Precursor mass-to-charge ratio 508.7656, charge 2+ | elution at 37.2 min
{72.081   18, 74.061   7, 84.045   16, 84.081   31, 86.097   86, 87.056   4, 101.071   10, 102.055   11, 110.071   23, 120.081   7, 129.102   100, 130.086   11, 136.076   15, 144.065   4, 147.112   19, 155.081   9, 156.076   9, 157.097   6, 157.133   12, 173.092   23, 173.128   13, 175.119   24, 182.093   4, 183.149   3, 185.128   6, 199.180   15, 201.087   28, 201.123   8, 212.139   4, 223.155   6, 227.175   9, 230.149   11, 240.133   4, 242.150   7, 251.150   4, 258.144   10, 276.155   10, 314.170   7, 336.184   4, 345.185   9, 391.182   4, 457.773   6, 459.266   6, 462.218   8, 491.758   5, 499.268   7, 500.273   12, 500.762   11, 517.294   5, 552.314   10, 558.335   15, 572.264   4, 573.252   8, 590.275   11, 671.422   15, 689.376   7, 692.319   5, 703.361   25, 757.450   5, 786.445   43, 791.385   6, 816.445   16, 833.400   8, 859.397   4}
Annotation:
- 84.045: Imm-E-H2O
- 84.081: Imm-K-NH3
- 86.097: Imm-L/I
- 101.071: Imm-Q
- 102.055: Imm-E
- 129.102: y(1)-H2O
- 130.086: y(1)-NH3
- 147.112: y(1)
- 173.092: a(2)
- 201.087: b(2)
- 258.144: y(2)-H2O
- 276.155: y(2)
- 314.170: b(3)
- 391.182: y(3)
- 462.218: y(4)
- 572.264: y(5)-H2O
- 573.252: y(5)-NH3
- 590.275: y(5)
- 703.361: y(6)
- 816.445: y(7)
Putative peptide: AELLQADEK
ID confidence: 0.99
Elemental formula: C43H73N11O17; Theoretical neutral mass: 1015.5186 Da; Mass error: -1.9 ppm; Protein match: Equilibrative nucleoside transporter 2 (Slc29a2, Q61672); Measured neutral mass: 1015.517 Da; Residues the ladder does not order: A1-E2

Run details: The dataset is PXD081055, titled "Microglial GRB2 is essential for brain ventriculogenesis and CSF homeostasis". The sample is from Mus musculus. The protein sample was treated with trypsin for digestion. Fragmentation by HCD; spectra measured on Q Exactive Plus.